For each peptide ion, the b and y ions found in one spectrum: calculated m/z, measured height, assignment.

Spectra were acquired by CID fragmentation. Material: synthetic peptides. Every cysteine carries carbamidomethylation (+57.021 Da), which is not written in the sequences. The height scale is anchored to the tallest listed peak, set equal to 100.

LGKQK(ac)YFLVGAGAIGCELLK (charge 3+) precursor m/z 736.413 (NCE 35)
260.197 5 y2
299.208 5 b3
331.681 1 y5++
360.191 2 y6++
373.281 2 y3
416.733 6 y7++
427.266 2 b4
454.255 2 b7++
480.763 22 y9++
502.324 21 y4
510.797 5 b8++
516.281 4 y10++
544.792 4 y11++
560.332 17 b9++
588.842 14 b10++
594.326 8 y12++
597.372 7 b5
624.361 21 b11++
650.868 5 y13++
652.872 20 b12++
662.354 24 y5
688.390 33 b13++
719.376 100 y6
724.403 20 y14++
744.932 3 b14++
760.435 7 b6
773.443 18 b15++
832.460 37 y7
853.458 26 b16++
890.987 3 y16++
903.497 17 y8
907.504 6 b7
917.980 10 b17++
955.016 5 y17++
960.518 35 y9
974.522 43 b18++
1019.064 6 y18++
1020.588 9 b8
1031.555 73 y10
1047.574 2 y19++
1088.577 21 y11
1119.656 6 b9
1176.678 2 b10
1187.645 2 y12
1247.715 2 b11
1304.736 2 b12
1375.773 2 b13

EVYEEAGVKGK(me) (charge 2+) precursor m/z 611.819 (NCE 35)
218.150 9 y2
229.118 9 b2
287.190 2 y6++
346.245 18 y3
392.182 7 b3
416.232 7 y8++
445.313 10 y4
497.764 100 y9++
502.335 34 y5
503.248 18 b9++
521.224 8 b4
531.759 5 b10++
547.298 64 y10++
573.372 51 y6
650.267 21 b5
702.414 36 y7
721.304 6 b6
778.325 10 b7
831.457 29 y8
877.394 12 b8
994.520 39 y9
1005.489 2 b9
1093.589 1 y10

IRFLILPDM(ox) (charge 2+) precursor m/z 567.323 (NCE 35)
270.192 3 b2
281.080 4 y2
378.133 97 y3
378.760 11 b6++
484.800 1 b8++
491.217 45 y4
510.781 17 y8++
530.345 7 b4
604.301 3 y5
643.429 47 b5
756.513 100 b6
853.566 1 b7
864.454 3 y7
968.593 3 b8

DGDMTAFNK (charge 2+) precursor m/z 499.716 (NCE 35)
147.113 3 y1
173.056 10 b2
261.156 32 y2
288.083 60 b3
356.178 4 y6++
408.224 44 y3
413.692 15 y7++
419.123 28 b4
442.203 10 y8++
479.261 68 y4
520.171 24 b5
580.309 100 y5
591.208 20 b6
711.349 59 y6
738.276 19 b7
826.376 18 y7
852.319 8 b8

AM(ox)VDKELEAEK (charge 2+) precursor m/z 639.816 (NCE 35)
219.080 25 b2
276.155 12 y2
347.193 62 y3
433.175 25 b4
476.235 25 y4
530.780 62 y9++
589.319 38 y5
604.297 38 y10++
690.313 25 b6
718.362 62 y6
803.397 25 b7
846.457 88 y7
932.439 62 b8
961.484 88 y8
1003.477 38 b9
1060.552 100 y9
1132.519 50 b10

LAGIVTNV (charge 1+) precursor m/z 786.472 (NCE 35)
232.129 6 y2
242.150 9 b3
333.177 14 y3
355.234 22 b4
432.245 41 y4
454.302 86 b5
545.329 4 y5
555.350 44 b6
602.351 20 y6
669.393 100 b7
673.388 4 y7

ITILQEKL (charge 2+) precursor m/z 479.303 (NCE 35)
215.139 33 b2
260.197 6 y2
328.223 8 b3
372.237 12 y6++
389.239 9 y3
413.755 30 b7++
422.761 5 y7++
441.307 14 b4
517.298 25 y4
569.366 8 b5
630.382 45 y5
698.408 14 b6
743.466 100 y6
826.503 29 b7
844.514 18 y7

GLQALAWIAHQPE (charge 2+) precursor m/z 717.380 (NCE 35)
245.113 17 y2
299.171 4 b3
370.208 6 b4
373.172 7 y3
476.238 2 y8++
483.293 18 b5
510.231 83 y4
531.298 2 b10++
532.780 3 y9++
554.330 33 b6
568.298 4 y10++
581.268 45 y5
595.327 9 b11++
632.328 18 y11++
643.854 27 b12++
688.870 21 y12++
694.352 71 y6
740.409 31 b7
853.493 45 b8
880.431 59 y7
924.530 100 b9
951.468 43 y8
1061.589 22 b10
1064.552 8 y9
1135.589 6 y10
1189.648 63 b11

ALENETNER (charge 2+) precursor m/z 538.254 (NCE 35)
175.119 7 y1
185.128 27 b2
260.130 2 y4++
304.162 19 y2
314.171 13 b3
324.651 2 y5++
381.672 3 y6++
418.204 31 y3
428.214 36 b4
446.194 48 y7++
502.736 23 y8++
519.252 100 y4
557.257 24 b5
648.295 27 y5
658.304 7 b6
762.338 75 y6
772.347 6 b7
891.380 84 y7
901.390 5 b8

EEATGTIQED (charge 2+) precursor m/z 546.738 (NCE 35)
259.092 5 b2
263.087 26 y2
330.130 14 b3
391.146 63 y3
431.177 28 b4
488.199 15 b5
504.230 90 y4
589.246 100 b6
605.278 44 y5
662.299 30 y6
702.330 58 b7
763.347 38 y7
830.389 74 b8
834.384 19 y8
959.432 25 b9
963.427 16 y9

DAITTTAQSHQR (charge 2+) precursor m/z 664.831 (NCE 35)
300.155 12 b3
303.178 18 y2
363.686 2 y6++
401.203 22 b4
414.210 4 y7++
440.236 30 y3
464.733 15 y8++
502.251 3 b5
515.257 100 y9++
527.268 49 y4
571.799 64 y10++
577.775 6 b11++
603.298 14 b6
607.318 41 y11++
655.327 51 y5
674.336 6 b7
726.364 60 y6
802.394 2 b8
827.412 78 y7
889.426 5 b9
928.460 65 y8
1026.485 10 b10
1029.507 60 y9
1142.591 2 y10
1154.544 12 b11

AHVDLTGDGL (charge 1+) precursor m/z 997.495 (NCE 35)
308.172 12 b3
423.199 20 b4
462.219 6 y5
536.283 39 b5
575.304 6 y6
637.330 46 b6
690.330 5 y7
694.352 18 b7
789.399 12 y8
809.379 100 b8
866.400 44 b9
926.458 6 y9

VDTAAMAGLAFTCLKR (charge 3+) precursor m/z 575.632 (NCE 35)
215.103 7 b2
316.150 3 b3
458.225 1 b5
504.787 7 y8++
533.297 10 y9++
568.816 4 y10++
634.336 18 y11++
669.855 34 y12++
705.373 31 y13++
755.897 100 y14++
813.411 20 y15++

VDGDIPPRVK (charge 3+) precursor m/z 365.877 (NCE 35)
215.103 16 b2
298.698 14 y5++
355.240 34 y6++
387.151 6 b4
412.753 1 y7++
441.264 94 y8++
499.335 100 y4
500.235 6 b5
596.388 8 y5
597.288 3 b6